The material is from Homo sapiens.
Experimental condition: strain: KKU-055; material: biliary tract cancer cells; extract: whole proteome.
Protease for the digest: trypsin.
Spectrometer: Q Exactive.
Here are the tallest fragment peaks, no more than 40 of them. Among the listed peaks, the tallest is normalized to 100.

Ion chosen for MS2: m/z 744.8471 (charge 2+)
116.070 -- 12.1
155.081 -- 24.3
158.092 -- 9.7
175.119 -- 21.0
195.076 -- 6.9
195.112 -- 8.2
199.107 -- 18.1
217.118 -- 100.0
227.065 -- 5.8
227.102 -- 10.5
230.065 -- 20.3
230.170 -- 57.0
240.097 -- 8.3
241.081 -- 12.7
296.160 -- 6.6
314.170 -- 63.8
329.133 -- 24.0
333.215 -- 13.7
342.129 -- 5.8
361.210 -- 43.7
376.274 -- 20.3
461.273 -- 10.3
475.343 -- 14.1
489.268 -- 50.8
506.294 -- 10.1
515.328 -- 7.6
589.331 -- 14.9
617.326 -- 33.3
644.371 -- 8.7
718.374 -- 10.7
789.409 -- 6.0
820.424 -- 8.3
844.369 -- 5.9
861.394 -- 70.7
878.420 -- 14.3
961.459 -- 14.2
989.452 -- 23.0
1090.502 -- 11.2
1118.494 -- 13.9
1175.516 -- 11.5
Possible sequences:
- [+229.1629]-MQQEDQEGPPT (prob. 0.99)
Modifications: a TMT 6/10/11-plex tag on the N-terminus
Chemical formula: C58[13C]4H98N15[15N]O24S
Theoretical neutral mass: 1487.6765 Da
Bond coverage: 8 of 10
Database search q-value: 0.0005
Protein match: DnaJ homolog subfamily C member 17 (DNAJC17, Q9NVM6)
Location: 294-304
Precursor neutral mass: 1487.680 Da
Stretches of unproven order: E4-D5, P10-T11
Peak assignments:
- 155.081: int(GP)
- 195.112: int(PP)
- 199.107: y2-H2O
- 217.118: y2
- 230.170: intact tag
- 296.160: y3-H2O
- 314.170: y3
- 333.215: a1
- 361.210: b1
- 461.273: a2
- 489.268: b2
- 589.331: a3
- 617.326: b3
- 844.369: b5-NH3
- 861.394: b5
- 961.459: a6
- 989.452: b6
- 1090.502: a7
- 1118.494: b7
- 1175.516: b8